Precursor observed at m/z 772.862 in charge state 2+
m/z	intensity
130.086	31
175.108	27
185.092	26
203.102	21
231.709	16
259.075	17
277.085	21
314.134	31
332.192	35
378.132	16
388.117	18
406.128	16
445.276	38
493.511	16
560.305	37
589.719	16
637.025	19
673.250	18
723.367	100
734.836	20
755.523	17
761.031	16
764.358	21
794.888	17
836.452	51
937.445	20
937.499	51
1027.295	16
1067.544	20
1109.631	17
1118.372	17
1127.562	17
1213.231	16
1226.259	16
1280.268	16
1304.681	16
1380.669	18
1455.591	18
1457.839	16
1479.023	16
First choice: TTEM[+15.9949]ETIYDLGQK (prob. 99%)
Molecular formula: C65H105N15O26S; Theoretical neutral mass: 1543.7076 Da; Explained intensity: 56%; Backbone bonds with an ion: 7 of 12; Residues whose order the peaks leave open: E3-E5, G11-K13
Marked peaks:
130.086	31	y(1)-NH3
175.108	27	a(2)
185.092	26	b(2)-H2O
203.102	21	b(2)
231.709	16	?
259.075	17	internal EM[+15.9949]-H2O
277.085	21	internal EM[+15.9949]
314.134	31	b(3)-H2O
332.192	35	y(3)
378.132	16	internal TEM[+15.9949]
388.117	18	internal EM[+15.9949]E-H2O
406.128	16	internal EM[+15.9949]E
445.276	38	y(4)
493.511	16	?
560.305	37	y(5)
589.719	16	?
637.025	19	?
673.250	18	?
723.367	100	y(6)
734.836	20	?
755.523	17	?
761.031	16	?
764.358	21	?
794.888	17	?
836.452	51	y(7)
937.445	20	?
937.499	51	y(8)
1027.295	16	?
1067.544	20	?
1109.631	17	?
1118.372	17	?
1127.562	17	?
1213.231	16	?
1226.259	16	?
1280.268	16	?
1304.681	16	?
1380.669	18	?
1455.591	18	?
1457.839	16	?
1479.023	16	?

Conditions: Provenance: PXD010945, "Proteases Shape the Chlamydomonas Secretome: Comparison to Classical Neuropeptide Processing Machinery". Species of origin: Chlamydomonas reinhardtii. For digestion, trypsin was used. Spectrometer: Orbitrap Fusion.